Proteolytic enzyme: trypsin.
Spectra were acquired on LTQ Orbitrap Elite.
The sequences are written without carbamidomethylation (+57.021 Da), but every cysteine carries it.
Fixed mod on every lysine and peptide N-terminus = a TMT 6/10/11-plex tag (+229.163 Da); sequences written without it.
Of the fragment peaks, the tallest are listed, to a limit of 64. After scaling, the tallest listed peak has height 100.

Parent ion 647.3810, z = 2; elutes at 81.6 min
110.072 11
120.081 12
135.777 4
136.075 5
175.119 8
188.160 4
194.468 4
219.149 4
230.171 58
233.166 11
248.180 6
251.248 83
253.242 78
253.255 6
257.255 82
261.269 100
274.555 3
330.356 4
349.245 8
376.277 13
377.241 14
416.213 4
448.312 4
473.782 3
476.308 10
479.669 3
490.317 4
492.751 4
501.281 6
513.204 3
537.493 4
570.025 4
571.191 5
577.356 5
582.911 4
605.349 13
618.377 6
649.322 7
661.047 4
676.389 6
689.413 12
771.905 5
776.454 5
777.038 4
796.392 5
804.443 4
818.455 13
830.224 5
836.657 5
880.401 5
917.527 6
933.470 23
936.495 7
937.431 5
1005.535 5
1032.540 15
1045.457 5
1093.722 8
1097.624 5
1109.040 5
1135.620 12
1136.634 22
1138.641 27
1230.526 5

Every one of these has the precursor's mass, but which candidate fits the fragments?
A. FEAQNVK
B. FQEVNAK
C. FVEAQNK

Choice C, FVEAQNK.

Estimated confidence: near certain, 99%
Peak identities: 120.08 imm F, 230.17 whole tag, 349.25 a1, 376.28 y1, 377.24 b1, 448.31 a2, 476.31 b2, 490.32 y2, 577.36 a3, 605.35 b3, 618.38 y3, 676.39 b4, 689.41 y4, 776.45 a5, 804.44 b5, 818.46 y5, 917.53 y6